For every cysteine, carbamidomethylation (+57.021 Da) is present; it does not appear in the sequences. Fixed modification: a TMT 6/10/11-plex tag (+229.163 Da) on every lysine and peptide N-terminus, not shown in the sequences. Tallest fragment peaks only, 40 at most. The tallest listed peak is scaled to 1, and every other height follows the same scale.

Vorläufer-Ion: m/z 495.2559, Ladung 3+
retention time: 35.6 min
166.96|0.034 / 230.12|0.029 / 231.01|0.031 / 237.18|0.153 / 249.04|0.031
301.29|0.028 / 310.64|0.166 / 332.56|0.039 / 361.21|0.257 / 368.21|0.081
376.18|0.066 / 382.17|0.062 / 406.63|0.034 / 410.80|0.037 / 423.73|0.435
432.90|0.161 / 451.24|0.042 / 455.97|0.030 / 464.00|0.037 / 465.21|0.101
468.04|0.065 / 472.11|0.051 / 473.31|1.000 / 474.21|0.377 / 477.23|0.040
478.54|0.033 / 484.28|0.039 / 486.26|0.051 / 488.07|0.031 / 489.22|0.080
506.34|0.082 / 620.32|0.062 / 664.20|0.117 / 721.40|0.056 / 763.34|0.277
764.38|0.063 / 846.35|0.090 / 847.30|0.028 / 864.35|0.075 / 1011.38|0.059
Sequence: GDM[+15.9949]DVTM[+15.9949]PK [99%]
Precursor mass error: -0.4 ppm | Backbone bonds with an ion: 5 of 8 | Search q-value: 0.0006 | Protein match: AHNAK nucleoprotein (Ahnak, E9Q616) | Neutral mass: 1482.746 Da | Residues whose order the peaks leave open: G1-D4
Marked peaks: 237.18 [y2 2+], 310.64 [y3 2+], 332.56 [b4 2+], 361.21 [y4 2+], 376.18 [y1], 382.17 [b5 2+], 410.80 [y5 2+], 423.73 [b6-H2O 2+], 432.90 [b6 2+], 473.31 [y2], 474.21 [y2 M+1], 489.22 [parent-H2O 3+], 506.34 [b7 2+], 620.32 [y3], 664.20 [b4], 721.40 [y4], 763.34 [b5], 764.38 [b5 M+1], 846.35 [b6-H2O], 847.30 [b6-H2O M+1], 864.35 [b6], 1011.38 [b7]

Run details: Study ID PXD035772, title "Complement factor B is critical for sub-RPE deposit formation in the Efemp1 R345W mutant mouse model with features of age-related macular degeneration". Sample: Mus musculus. enzyme=trypsin. Mass spectrometer: Orbitrap Fusion Lumos. Fragmentation method: CID. MS2 resolution: low (0.5 m/z tolerance).